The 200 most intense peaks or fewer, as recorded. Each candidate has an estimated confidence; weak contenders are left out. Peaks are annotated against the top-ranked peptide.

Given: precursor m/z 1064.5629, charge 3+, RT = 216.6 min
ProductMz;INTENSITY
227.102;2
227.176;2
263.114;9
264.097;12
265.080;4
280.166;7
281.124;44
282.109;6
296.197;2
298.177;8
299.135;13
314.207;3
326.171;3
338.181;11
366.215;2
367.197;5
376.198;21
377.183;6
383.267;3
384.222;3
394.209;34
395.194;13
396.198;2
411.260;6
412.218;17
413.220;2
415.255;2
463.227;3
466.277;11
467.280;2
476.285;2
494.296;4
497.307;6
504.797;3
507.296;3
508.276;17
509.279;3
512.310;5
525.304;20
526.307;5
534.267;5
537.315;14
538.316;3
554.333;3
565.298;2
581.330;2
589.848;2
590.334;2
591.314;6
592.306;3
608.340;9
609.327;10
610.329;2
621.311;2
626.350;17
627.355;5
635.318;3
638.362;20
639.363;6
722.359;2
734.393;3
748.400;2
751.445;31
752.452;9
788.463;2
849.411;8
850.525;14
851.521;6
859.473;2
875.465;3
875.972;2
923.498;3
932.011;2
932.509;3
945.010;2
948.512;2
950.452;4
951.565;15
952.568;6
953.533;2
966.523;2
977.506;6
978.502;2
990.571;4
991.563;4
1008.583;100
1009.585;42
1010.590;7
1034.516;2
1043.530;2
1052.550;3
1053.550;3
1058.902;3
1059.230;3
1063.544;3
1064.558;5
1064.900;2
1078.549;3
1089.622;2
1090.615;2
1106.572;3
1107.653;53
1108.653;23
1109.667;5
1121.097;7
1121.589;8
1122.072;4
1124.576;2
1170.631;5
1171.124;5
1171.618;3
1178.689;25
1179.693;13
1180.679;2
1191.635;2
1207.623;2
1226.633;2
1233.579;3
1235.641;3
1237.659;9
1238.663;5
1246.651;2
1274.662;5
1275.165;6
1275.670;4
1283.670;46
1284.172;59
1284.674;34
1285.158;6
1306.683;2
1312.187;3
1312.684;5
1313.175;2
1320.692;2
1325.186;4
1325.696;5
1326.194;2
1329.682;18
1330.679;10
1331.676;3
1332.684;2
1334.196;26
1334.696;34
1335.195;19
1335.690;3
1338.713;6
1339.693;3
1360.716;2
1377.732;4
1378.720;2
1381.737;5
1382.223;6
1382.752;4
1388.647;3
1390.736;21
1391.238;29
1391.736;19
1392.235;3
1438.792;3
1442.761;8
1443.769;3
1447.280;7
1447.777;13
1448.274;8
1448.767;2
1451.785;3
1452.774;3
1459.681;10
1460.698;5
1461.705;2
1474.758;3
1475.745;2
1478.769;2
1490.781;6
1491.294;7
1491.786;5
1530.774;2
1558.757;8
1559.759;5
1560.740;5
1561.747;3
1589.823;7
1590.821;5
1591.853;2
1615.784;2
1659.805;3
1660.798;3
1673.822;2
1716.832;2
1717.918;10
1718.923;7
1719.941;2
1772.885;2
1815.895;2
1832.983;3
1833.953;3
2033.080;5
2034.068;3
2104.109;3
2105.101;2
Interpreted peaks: 338.18 y2 +YR, 466.28 y3 +K, 537.32 y4 +A, 638.36 y5 +T, 751.45 y6 +L, 850.53 y7 +V, 951.57 y8 +T, 476.29 y8²⁺, 1008.58 y9 +G, 504.80 y9²⁺, 1107.65 y10 +V, 554.33 y10²⁺, 1178.69 y11 +A, 589.85 y11²⁺, 1329.68 y12 +C(triox), 1442.76 y13 +L, 1589.82 y14 +F, 1717.92 y15 +K, 859.47 y15²⁺, 1832.98 y16 +D, 2033.08 y18 +SL, 2104.11 y19 +A, 1052.55 y19²⁺, 1121.10 y20²⁺ +H, 1170.63 y21²⁺ +V, 1283.67 y23²⁺ +PE, 1334.20 y24²⁺ +T, 1390.74 y25²⁺ +L, 1447.28 y26²⁺ +L, 1490.78 y27²⁺ +S, 299.14 b3 +NPS, 412.22 b4 +L, 525.30 b5 +L, 626.35 b6 +T, 1246.65 b12, 1474.76 b14 +LD, 875.47 b16²⁺ +KF, 932.01 b17²⁺ +L, 990.57 y9-H2O, 991.56 y9-NH3, 581.33 y11-NH3²⁺, 1226.63 y22-NH3²⁺, 1274.66 y23-H2O²⁺, 1325.19 y24-H2O²⁺, 1381.74 y25-H2O²⁺, 281.12 b3-H2O, 282.11 b3-NH3, 394.21 b4-H2O, 395.19 b4-NH3, 507.30 b5-H2O, 508.28 b5-NH3, 608.34 b6-H2O, 609.33 b6-NH3, 923.50 b17-NH3²⁺, 1034.52 b19-NH3²⁺, 384.22 a4, 497.31 a5, 1058.90 p-NH3³⁺, 1064.56 p³⁺, 227.10 int PE, 227.18 int LL, 280.17 int PSL-H2O, 296.20 int SLL-H2O, 298.18 int PSL, 314.21 int SLL, 326.17 int PEV, 411.26 int PSLL, 415.26 int SLLT, 463.23 int PEVH, 512.31 int PSLLT, 534.27 int PEVHA, 396.20 b4-NH3+i, 413.22 b4+i, 467.28 y3+i, 509.28 b5-NH3+i, 526.31 b5+i, 538.32 y4+i, 610.33 b6-NH3+i, 627.36 b6+i, 639.36 y5+i, 752.45 y6+i, 851.52 y7+i, 875.97 b16²⁺+i, 932.51 b17²⁺+i, 952.57 y8+i, 1009.59 y9+i, 1010.59 y9+2i, 1059.23 p-NH3³⁺+i, 1064.90 p³⁺+i, 1108.65 y10+i, 1171.12 y21²⁺+i, 1171.62 y21²⁺+2i, 1179.69 y11+i, 1275.17 y23-H2O²⁺+i, 1275.67 y23-H2O²⁺+2i, 1284.17 y23²⁺+i, 1284.67 y23²⁺+2i, 1325.70 y24-H2O²⁺+i, 1326.19 y24-H2O²⁺+2i, 1330.68 y12+i, 1331.68 y12+2i, 1332.68 y12+3i, 1334.70 y24²⁺+i, 1335.20 y24²⁺+2i, 1335.69 y24²⁺+3i, 1391.24 y25²⁺+i, 1391.74 y25²⁺+2i, 1392.24 y25²⁺+3i, 1443.77 y13+i, 1447.78 y26²⁺+i, 1448.27 y26²⁺+2i, 1448.77 y26²⁺+3i, 1491.29 y27²⁺+i, 1491.79 y27²⁺+2i, 1590.82 y14+i, 1718.92 y15+i, 1719.94 y15+2i, 2034.07 y18+i, 2105.10 y19+i
Peptide call: NPSLLTPEVHASLDKFLC(triox)AVGTVLTAKYR 0.90
Modifications: trioxidation on C18
Calculated monoisotopic mass: 3190.6696 Da
Intensity explained: 80%
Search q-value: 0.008
Protein match: Hemoglobin alpha, subunit A (HBAA, B5G3P7)
Position in protein: 114-142
Neutral mass: 3190.667 Da

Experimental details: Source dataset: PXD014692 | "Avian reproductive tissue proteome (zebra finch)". Sample organism: Taeniopygia guttata. Gonads dounced in RIPA buffer, 150 µg protein run on NuPAGE gel, 4 molecular-weight fractions per sample, in-gel trypsin digestion, StageTip desalting; EASY-nLC 1200 C18 215-min gradient, Q Exactive HF Top20 DDA, MaxQuant LFQ. Proteolytic enzyme: trypsin. Peptides were fragmented with HCD.